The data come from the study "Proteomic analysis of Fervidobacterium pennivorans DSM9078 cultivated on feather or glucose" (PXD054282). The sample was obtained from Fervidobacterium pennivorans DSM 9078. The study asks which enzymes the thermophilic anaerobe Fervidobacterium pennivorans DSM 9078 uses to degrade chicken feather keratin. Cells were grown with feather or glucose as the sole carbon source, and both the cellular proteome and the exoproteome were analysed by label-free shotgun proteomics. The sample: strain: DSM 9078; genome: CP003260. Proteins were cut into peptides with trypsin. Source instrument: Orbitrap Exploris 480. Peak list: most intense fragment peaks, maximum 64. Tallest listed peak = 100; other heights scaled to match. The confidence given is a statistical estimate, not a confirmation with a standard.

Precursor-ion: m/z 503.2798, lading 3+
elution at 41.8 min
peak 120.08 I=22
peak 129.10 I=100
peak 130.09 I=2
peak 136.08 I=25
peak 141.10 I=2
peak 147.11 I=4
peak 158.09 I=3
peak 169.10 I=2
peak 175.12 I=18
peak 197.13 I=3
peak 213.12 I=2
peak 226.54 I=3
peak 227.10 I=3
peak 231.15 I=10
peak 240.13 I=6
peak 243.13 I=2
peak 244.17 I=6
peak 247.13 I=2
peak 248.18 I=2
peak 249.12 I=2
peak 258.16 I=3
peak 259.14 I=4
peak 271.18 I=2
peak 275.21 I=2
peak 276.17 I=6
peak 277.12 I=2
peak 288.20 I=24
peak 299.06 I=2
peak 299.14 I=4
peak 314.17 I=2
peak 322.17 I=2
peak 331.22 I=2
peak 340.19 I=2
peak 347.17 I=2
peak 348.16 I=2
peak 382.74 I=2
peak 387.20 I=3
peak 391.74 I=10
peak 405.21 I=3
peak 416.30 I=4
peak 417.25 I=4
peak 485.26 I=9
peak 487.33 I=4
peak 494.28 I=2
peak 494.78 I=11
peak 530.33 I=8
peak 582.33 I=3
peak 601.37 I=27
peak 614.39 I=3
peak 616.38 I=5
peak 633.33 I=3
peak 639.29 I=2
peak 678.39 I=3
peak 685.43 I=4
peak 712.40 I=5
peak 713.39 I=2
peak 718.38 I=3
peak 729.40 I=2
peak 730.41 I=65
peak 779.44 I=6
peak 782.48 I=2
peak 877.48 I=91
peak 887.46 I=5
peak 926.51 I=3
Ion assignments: [(120.08, "F immonium"), (129.10, "y1-H2O"), (130.09, "y1-NH3"), (136.08, "Y immonium"), (147.11, "y1"), (416.30, "y3"), (487.33, "y4"), (582.33, "b5"), (616.38, "y5"), (729.40, "b6"), (779.44, "y6"), (926.51, "y7")]
Interpretation: KNPELFYEAIRK
Certainty: 45%
Other possibilities: KNPELFYEALRK, probability 45%
Leucine and isoleucine cannot be told apart here.
Measured neutral mass: 1506.818 Da